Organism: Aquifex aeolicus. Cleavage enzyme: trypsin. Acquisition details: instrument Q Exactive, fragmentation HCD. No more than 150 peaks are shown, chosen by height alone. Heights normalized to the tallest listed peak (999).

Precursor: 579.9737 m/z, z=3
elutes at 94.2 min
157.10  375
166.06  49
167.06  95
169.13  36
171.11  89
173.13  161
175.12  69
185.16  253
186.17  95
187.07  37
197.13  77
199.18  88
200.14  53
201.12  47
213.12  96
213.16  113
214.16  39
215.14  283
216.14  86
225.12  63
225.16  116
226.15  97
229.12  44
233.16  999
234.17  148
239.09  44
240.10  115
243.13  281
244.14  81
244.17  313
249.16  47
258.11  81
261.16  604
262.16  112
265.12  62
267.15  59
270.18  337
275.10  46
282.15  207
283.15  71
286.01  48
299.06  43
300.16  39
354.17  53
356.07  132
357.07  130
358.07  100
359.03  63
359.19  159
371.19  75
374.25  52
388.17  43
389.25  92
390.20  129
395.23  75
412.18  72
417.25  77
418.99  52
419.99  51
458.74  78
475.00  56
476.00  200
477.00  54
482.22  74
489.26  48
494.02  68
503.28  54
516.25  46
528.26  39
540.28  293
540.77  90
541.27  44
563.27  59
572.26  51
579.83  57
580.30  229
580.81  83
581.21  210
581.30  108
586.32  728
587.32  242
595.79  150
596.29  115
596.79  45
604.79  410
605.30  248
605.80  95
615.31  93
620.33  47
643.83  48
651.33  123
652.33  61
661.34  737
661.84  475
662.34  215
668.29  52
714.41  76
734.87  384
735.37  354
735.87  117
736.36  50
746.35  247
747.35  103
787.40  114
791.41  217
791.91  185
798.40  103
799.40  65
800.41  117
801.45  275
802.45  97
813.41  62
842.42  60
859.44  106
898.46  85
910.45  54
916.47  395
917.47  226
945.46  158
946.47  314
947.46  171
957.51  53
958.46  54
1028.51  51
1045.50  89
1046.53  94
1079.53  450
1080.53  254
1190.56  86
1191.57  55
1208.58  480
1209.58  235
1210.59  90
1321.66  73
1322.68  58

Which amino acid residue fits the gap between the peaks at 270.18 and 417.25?
The gap amounts to 147.07; the matching residue is phenylalanine (F) at residue mass 147.07.

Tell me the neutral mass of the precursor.
1736.899 Da = 3 × (m/z − 1.00728).

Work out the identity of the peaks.
244.17 -> y2 +PK, 586.32 -> y6, 714.41 -> y7 +K, 801.45 -> y8 +S, 916.47 -> y9 +D, 458.74 -> y9 2+, 1079.53 -> y10 +Y, 540.28 -> y10 2+, 1208.58 -> y11 +E, 604.79 -> y11 2+, 1321.66 -> y12 +I, 661.34 -> y12 2+, 734.87 -> y13 2+ +F, 791.41 -> y14 2+ +L, 157.10 -> b2 +GV, 270.18 -> b3 +L, 417.25 -> b4 +F, 226.15 -> y2-H2O, 898.46 -> y9-H2O, 1190.56 -> y11-H2O, 595.79 -> y11-H2O 2+, 787.40 -> b15-H2O 2+, 389.25 -> a4, 185.16 -> int. VL-CO, 213.16 -> int. VL, 215.14 -> int. IE-CO, 216.14 -> int. SK, 225.12 -> int. IE-H2O, 233.16 -> int. LF-CO, 243.13 -> int. IE, 261.16 -> int. LF, 374.25 -> int. LFI, 390.20 -> int. FIE, 503.28 -> int. LFIE, 214.16 -> int. VL isotope, 234.17 -> int. LF-CO isotope, 244.14 -> int. IE isotope, 262.16 -> int. LF isotope, 540.77 -> y10 2+ isotope, 541.27 -> y10 2+ 2nd isotope, 587.32 -> y6 isotope, 596.29 -> y11-H2O 2+ isotope, 596.79 -> y11-H2O 2+ 2nd isotope, 605.30 -> y11 2+ isotope, 605.80 -> y11 2+ 2nd isotope, 661.84 -> y12 2+ isotope, 662.34 -> y12 2+ 2nd isotope, 735.37 -> y13 2+ isotope, 735.87 -> y13 2+ 2nd isotope, 791.91 -> y14 2+ isotope, 802.45 -> y8 isotope, 917.47 -> y9 isotope, 1080.53 -> y10 isotope, 1209.58 -> y11 isotope, 1210.59 -> y11 2nd isotope

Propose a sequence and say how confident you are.
- GVLFIEYDSKPGSTPK | almost certain

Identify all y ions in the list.
y2, y6, y7, y8, y9, y10, y11, y12, y13 and y14.